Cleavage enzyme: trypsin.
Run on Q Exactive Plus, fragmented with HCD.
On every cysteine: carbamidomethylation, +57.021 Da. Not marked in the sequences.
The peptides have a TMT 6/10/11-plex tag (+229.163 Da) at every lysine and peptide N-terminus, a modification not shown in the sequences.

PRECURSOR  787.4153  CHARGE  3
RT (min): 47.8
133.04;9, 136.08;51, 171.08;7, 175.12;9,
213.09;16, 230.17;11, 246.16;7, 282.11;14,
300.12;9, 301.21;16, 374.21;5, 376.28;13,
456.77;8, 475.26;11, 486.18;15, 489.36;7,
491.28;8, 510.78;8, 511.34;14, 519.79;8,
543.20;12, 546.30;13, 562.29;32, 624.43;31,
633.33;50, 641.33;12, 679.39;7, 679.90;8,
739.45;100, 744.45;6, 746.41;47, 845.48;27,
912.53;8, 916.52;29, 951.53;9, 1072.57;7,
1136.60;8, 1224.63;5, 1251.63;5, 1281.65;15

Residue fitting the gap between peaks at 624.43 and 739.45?
That is a gap of 115.02, so it matches aspartate (D) (residue mass 115.03).

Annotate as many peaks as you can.
175.12 → y(1)
246.16 → y(2)
374.21 → y(3)
475.26 → y(4)
562.29 → y(5)
633.33 → y(6)
746.41 → y(7)
845.48 → y(8)
916.52 → y(9)
1136.60 → y(11)
1251.63 → y(12)
301.21 → b(1)
511.34 → b(3)
624.43 → b(4)
739.45 → b(5)
951.53 → b(7)
1224.63 → b(10)
1281.65 → b(11)
213.09 → internal DP
282.11 → internal PDS-H2O
300.12 → internal PDS
486.18 → internal PDSAD
543.20 → internal PDSADG
136.08 → immonium Y
230.17 → tag ion

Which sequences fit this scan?
APLLDPDSADGYAVLASTQAR
Posterior probability: 99%

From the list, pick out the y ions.
y1, y2, y3, y4, y5, y6, y7, y8, y9, y11 and y12.

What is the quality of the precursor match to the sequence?
Error in ppm: +0.8 (calculated m/z 787.4147).

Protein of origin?
PEP-CTERM system TPR-repeat protein PrsT (prsT, A0A6P1ZFK3), residues 736 to 756.

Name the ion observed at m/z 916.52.
The annotation at m/z 916.52 is y(9), which stands for the last 9 residues (AVLASTQAR), charge 1+.